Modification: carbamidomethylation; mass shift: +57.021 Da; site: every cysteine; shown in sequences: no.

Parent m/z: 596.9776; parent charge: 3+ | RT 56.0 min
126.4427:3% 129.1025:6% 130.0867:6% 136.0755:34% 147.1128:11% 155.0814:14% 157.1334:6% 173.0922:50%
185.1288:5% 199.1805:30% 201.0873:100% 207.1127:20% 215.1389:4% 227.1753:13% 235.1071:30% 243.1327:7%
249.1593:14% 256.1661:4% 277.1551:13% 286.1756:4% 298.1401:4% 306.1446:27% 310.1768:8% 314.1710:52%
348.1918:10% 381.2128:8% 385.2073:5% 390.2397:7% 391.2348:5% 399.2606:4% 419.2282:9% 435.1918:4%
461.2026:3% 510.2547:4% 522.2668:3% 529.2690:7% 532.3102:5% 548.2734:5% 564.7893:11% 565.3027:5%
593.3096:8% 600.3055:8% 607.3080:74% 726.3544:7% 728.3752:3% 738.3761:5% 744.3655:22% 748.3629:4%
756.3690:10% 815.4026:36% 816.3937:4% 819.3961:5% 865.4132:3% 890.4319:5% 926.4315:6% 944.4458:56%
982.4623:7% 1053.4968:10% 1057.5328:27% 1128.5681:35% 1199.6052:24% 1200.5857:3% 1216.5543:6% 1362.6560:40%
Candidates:
#1 AELIYAALEAHPEAYK (very high)
Modifications: none; Molecular formula: C83H125N19O25; Calculated mass: 1787.9094 Da; Error: +0.9 ppm; Matched intensity: 88%; From protein: phosphoserine transaminase (SMACR_04494, A0A8S9A163); Protein's organism: Sordaria macrospora; Precursor neutral mass: 1787.911 Da
Fragment ions: y1-H2O at 129.1025; y1-NH3 at 130.0867; imm. Y at 136.0755; y1 at 147.1128; internal AL-CO at 157.1334; a2 at 173.0922; internal AL at 185.1288; internal LI-CO at 199.1805; b2 at 201.0873; internal YA-CO at 207.1127; internal EL-CO at 215.1389; internal LI at 227.1753; internal YA at 235.1071; internal EL at 243.1327; internal IY-CO at 249.1593; internal AAL at 256.1661; internal IY at 277.1551; a3 at 286.1756; internal PEA at 298.1401; internal YAA at 306.1446; y2 at 310.1768; b3 at 314.1710; internal IYA at 348.1918; y3 at 381.2128; internal AALE at 385.2073; internal LIY at 390.2397; internal IYAA at 419.2282; internal PEAY at 461.2026; y4 at 510.2547; y9^2+ at 529.2690; y10^2+ at 564.7893; y11^2+ at 600.3055; y5 at 607.3080; y6-H2O at 726.3544; y13^2+ at 738.3761; y6 at 744.3655; y7 at 815.4026; y8-H2O at 926.4315; y8 at 944.4458; y9 at 1057.5328; y10 at 1128.5681; y11 at 1199.6052; y12 at 1362.6560

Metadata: Species of origin: Sordaria macrospora. Recorded for this sample: strain: R19027 (wild type); genotype: wild type; genome: PRJNA391581; material: mycelium; time: 7 days; medium: BMM liquid medium; method: trypsin digestion, pH 8. Proteins were digested with trypsin.